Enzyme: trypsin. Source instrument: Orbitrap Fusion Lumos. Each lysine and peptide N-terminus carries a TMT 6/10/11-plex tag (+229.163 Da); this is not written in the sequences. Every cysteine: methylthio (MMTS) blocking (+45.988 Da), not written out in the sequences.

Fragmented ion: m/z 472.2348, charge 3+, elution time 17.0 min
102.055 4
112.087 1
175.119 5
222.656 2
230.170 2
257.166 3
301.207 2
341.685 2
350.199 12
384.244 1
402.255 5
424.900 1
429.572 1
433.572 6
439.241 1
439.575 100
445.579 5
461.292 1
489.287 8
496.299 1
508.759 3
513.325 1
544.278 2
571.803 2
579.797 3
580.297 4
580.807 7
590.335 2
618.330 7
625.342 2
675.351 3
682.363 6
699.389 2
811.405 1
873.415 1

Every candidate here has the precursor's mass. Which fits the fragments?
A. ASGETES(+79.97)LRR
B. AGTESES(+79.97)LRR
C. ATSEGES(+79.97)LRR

Answer: C, ATSEGES(+79.97)LRR.

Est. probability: 0.99
Explained peaks: 102.06 imm. E | 112.09 imm. R-NH3 | 175.12 y1 | 222.66 y3++ | 230.17 whole tag | 257.17 y4-H3PO4++ | 301.21 b1 | 350.20 y6-H3PO4++ | 384.24 b2-H2O | 402.26 b2 | 439.58 parent-H3PO4+++ | 461.29 a3 | 489.29 b3 | 508.76 y9-H3PO4++ | 513.33 y4-H3PO4 | 571.80 b9-H3PO4++ | 590.34 a4 | 618.33 b4 | 675.35 b5 | 699.39 y6-H3PO4 | 873.42 b7-H3PO4